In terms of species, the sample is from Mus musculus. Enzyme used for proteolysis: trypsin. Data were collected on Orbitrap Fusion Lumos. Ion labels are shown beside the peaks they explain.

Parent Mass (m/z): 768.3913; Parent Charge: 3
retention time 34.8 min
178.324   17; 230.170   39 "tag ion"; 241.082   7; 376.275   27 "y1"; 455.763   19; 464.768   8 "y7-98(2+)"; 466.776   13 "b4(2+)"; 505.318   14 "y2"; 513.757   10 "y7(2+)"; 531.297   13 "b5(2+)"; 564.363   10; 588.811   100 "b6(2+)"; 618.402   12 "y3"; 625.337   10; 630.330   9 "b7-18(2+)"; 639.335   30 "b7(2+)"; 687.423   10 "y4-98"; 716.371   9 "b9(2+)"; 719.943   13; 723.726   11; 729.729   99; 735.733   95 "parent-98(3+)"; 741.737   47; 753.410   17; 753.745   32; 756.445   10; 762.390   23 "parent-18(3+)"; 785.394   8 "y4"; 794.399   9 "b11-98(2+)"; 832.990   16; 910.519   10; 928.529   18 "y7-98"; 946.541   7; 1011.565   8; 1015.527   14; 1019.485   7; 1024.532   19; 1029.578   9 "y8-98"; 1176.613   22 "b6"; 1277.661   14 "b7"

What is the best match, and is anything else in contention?
  (tmt)-SK(tmt)EEEDTPGSS(ph)LEK(tmt) - high
  (tmt)-SK(tmt)EEEDTPGS(ph)SLEK(tmt) - very low

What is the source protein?
Supervillin (Svil, Q8K4L3), residues 56 to 69.